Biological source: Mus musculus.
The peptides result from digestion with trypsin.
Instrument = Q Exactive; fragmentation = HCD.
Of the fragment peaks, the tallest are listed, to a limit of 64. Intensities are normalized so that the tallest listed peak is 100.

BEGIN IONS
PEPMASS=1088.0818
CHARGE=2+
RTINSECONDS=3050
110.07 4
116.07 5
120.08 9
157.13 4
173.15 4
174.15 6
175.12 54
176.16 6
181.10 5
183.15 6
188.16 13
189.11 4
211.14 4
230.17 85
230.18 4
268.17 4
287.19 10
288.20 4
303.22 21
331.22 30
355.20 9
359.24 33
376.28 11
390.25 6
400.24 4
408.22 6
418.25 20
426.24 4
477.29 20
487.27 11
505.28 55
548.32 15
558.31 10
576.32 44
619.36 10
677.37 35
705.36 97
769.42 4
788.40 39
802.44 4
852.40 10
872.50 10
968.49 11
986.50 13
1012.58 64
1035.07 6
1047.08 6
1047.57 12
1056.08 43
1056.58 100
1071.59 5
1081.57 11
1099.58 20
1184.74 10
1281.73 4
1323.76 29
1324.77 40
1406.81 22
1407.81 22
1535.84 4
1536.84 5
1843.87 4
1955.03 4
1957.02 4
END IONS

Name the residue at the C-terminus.
The residue is arginine (R).

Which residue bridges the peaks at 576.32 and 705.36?
The two peaks differ by 129.04; this matches glutamate (E), residue mass 129.04.

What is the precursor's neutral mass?
2174.149 Da = 2 × (m/z − 1.00728).

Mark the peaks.
| m/z | ion |
|---|---|
| 175.12 | y1 +R |
| 288.20 | y2 +I |
| 359.24 | y3 +A |
| 802.44 | y8 |
| 1012.58 | y10 +PL |
| 1323.76 | y13 +PTI |
| 331.22 | b1 +(tmt)-T |
| 418.25 | b2 +S |
| 505.28 | b3 +S |
| 576.32 | b4 +A |
| 705.36 | b5 +E |
| 852.40 | b6 +M(ox) |
| 1406.81 | y14-CH4SO |
| 1535.84 | y15-CH4SO |
| 400.24 | b2-H2O |
| 487.27 | b3-H2O |
| 558.31 | b4-H2O |
| 788.40 | b6-CH4SO |
| 986.50 | b8-CH4SO |
| 1099.58 | b9-CH4SO |
| 303.22 | a1 |
| 390.25 | a2 |
| 477.29 | a3 |
| 548.32 | a4 |
| 677.37 | a5 |
| 1056.08 | precursor-CH4SO²⁺ |
| 183.15 | int(IP-CO) |
| 211.14 | int(IP) |
| 268.17 | int(PLG) |
| 355.20 | int(PLGS) |
| 426.24 | int(PLGSA) |
| 230.17 | whole tag |
| 1056.58 | precursor-CH4SO²⁺+i |
| 1324.77 | y13+i |
| 1407.81 | y14-CH4SO+i |
| 1536.84 | y15-CH4SO+i |

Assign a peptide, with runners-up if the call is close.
{"(tmt)-TSSAEM(ox)PTIPLGSAVEAIR": "99%"}

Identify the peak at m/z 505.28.
m/z 505.28 represents b3, namely the first 3 residues (TSS), charge 1+.

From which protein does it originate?
MICOS complex subunit Mic60 (Immt, Q8CAQ8), residues 581 to 599.

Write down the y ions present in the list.
y1, y2, y3, y8, y10 and y13.